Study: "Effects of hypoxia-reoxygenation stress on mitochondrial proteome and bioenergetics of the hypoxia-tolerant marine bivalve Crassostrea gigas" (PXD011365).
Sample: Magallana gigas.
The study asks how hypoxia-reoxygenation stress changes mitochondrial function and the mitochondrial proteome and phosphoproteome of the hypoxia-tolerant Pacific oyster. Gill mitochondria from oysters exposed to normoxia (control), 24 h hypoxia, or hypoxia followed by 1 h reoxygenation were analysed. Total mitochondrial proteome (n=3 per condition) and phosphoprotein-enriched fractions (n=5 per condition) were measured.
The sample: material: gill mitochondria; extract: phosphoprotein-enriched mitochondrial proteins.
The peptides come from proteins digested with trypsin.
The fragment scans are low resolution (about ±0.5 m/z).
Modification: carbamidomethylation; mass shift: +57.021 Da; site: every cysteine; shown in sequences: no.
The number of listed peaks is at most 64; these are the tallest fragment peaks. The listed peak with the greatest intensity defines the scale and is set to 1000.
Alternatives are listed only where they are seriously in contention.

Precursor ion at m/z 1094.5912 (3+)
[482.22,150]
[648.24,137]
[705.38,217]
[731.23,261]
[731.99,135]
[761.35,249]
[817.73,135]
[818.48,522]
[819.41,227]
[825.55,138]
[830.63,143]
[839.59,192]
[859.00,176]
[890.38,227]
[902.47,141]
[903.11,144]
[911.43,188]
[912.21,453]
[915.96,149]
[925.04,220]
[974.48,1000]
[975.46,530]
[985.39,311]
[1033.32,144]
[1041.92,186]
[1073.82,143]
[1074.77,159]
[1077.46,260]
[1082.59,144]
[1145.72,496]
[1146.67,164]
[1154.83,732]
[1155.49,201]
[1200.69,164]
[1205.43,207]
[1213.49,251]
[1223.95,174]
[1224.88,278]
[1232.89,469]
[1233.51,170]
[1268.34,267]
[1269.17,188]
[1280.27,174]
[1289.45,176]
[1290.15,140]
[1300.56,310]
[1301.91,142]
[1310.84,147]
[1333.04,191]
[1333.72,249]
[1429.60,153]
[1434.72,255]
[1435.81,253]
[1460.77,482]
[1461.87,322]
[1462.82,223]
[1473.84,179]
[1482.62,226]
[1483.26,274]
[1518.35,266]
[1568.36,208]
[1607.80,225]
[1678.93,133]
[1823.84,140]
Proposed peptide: STAEAVQILISHALGDAGSPYLIGVISDALATK
Match confidence: 90%
PTMs: none | Formula: C146H241N37O48 | Calculated monoisotopic mass: 3280.7555 Da | Mass error: -1.1 ppm | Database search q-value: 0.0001
Peak labels:
[482.22,150] (?)
[648.24,137] (?)
[705.38,217] (y7)
[731.23,261] (?)
[731.99,135] (?)
[761.35,249] (?)
[817.73,135] (?)
[818.48,522] (y8)
[819.41,227] (y8 M+1)
[825.55,138] (?)
[830.63,143] (?)
[839.59,192] (b17++)
[859.00,176] (b18-H2O++)
[890.38,227] (?)
[902.47,141] (b19-H2O++ or y27-H2O+++)
[903.11,144] (?)
[911.43,188] (b19++)
[912.21,453] (?)
[915.96,149] (?)
[925.04,220] (?)
[974.48,1000] (y10)
[975.46,530] (y10 M+1)
[985.39,311] (?)
[1033.32,144] (?)
[1041.92,186] (b21++)
[1073.82,143] (?)
[1074.77,159] (?)
[1077.46,260] (?)
[1082.59,144] (?)
[1145.72,496] (b23-H2O++)
[1146.67,164] (?)
[1154.83,732] (b23++)
[1155.49,201] (?)
[1200.69,164] (y12)
[1205.43,207] (?)
[1213.49,251] (?)
[1223.95,174] (?)
[1224.88,278] (?)
[1232.89,469] (b25++)
[1233.51,170] (?)
[1268.34,267] (?)
[1269.17,188] (?)
[1280.27,174] (b26-H2O++)
[1289.45,176] (b26++ or y26-H2O++)
[1290.15,140] (?)
[1300.56,310] (?)
[1301.91,142] (?)
[1310.84,147] (?)
[1333.04,191] (b27++)
[1333.72,249] (?)
[1429.60,153] (?)
[1434.72,255] (b14)
[1435.81,253] (b14 M+1)
[1460.77,482] (y14)
[1461.87,322] (y14 M+1)
[1462.82,223] (?)
[1473.84,179] (?)
[1482.62,226] (b30++)
[1483.26,274] (?)
[1518.35,266] (?)
[1568.36,208] (b32++)
[1607.80,225] (?)
[1678.93,133] (?)
[1823.84,140] (?)